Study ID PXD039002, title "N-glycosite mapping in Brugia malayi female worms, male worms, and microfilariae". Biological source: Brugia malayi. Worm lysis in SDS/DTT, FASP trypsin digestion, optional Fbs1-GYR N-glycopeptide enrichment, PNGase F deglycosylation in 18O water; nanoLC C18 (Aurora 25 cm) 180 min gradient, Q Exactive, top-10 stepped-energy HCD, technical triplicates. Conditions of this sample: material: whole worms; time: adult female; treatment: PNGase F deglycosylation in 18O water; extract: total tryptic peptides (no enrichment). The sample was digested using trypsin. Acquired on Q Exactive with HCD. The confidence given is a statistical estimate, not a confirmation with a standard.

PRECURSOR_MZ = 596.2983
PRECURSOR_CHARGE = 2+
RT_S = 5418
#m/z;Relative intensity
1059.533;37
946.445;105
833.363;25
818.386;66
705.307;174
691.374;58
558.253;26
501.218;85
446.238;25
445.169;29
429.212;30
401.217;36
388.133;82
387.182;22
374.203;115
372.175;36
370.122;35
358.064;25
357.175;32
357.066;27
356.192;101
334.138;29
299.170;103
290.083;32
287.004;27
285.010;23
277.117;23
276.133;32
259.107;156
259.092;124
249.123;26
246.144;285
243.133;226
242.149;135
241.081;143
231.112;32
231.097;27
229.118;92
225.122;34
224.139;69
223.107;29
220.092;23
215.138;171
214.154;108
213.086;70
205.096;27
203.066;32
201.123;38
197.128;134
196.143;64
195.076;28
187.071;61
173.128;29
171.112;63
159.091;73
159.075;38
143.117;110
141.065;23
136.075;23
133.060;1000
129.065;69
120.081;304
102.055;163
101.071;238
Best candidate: IEEEFGIQLN (prob. 0.99)
Chemical formula: C53H82N12O19
Intensity explained: 80%
Cleavages seen: 7 of 9
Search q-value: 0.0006
Species: Brugia malayi
Specificity: one end was not made by the enzyme
Residues the ladder does not order: I1-E2, F5-G6
Matched peaks:
133.060  y_1
120.081  F immonium
246.144  y_2
101.071  Q immonium
243.133  b_2
705.307  b_6
215.138  a_2
102.055  E immonium
259.107  EF-H2O internal
241.081  EE-H2O internal
242.149  IQ internal
259.092  EE internal
374.203  y_3
143.117  GI-CO internal
214.154  IQ-CO internal
946.445  b_8
299.170  GIQ internal
356.192  y_3-H2O
229.118  y_2-NH3
501.218  b_4
388.133  EEE internal
818.386  b_7
171.112  GI internal
691.374  y_6
1059.533  b_9
372.175  b_3
370.122  EEE-H2O internal
225.122  b_2-H2O
357.175  y_3-NH3
334.138  EFG internal
205.096  FG internal
231.097  EE-CO internal
249.123  EF-CO internal
446.238  FGIQ internal
277.117  EF internal